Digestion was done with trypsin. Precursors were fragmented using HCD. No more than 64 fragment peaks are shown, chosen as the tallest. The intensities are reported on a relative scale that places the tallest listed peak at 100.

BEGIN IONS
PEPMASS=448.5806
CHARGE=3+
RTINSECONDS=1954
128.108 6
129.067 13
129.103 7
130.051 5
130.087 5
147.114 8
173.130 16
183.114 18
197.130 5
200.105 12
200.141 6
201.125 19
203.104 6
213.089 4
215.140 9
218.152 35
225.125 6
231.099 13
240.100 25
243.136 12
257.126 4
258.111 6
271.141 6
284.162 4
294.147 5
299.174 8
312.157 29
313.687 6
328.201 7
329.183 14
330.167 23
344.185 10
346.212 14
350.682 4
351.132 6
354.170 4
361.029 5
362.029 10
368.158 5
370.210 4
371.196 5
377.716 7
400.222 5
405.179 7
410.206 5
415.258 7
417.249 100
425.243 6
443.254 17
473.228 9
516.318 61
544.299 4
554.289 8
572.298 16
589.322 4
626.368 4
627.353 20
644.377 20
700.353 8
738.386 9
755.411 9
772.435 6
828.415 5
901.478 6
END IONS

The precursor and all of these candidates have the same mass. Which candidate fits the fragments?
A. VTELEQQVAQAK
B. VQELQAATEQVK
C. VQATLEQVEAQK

Choose A, VTELEQQVAQAK.

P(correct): 99%
Fragment annotation: y(1) 147.114, y(2) 218.152, y(3) 346.212, y(4) 417.249, y(5) 516.318, y(6) 644.377, y(7) 772.435, y(8) 901.478, b(2) 201.125, b(3) 330.167, b(4) 443.254, b(5) 572.298, b(6) 700.353, b(7) 828.415, y(1)-H2O 129.103, y(1)-NH3 130.087, y(2)-H2O 200.141, y(3)-H2O 328.201, y(3)-NH3 329.183, y(4)-NH3 400.222, y(6)-NH3 627.353, y(7)-NH3 755.411, b(2)-H2O 183.114, b(3)-H2O 312.157, b(4)-H2O 425.243, b(5)-H2O 554.289, a(2) 173.130, a(4) 415.258, a(5) 544.299, internal AQ 200.105, internal TE-CO 203.104, internal TE-H2O 213.089, internal EL-CO 215.140, internal EL-H2O 225.125, internal TE 231.099, internal EQ-H2O 240.100, internal EL 243.136, internal QQ 257.126, internal EQ 258.111, internal AQA 271.141, internal QVA 299.174, internal TEL 344.185, internal VAQA 370.210, internal LEQ 371.196, internal TELE 473.228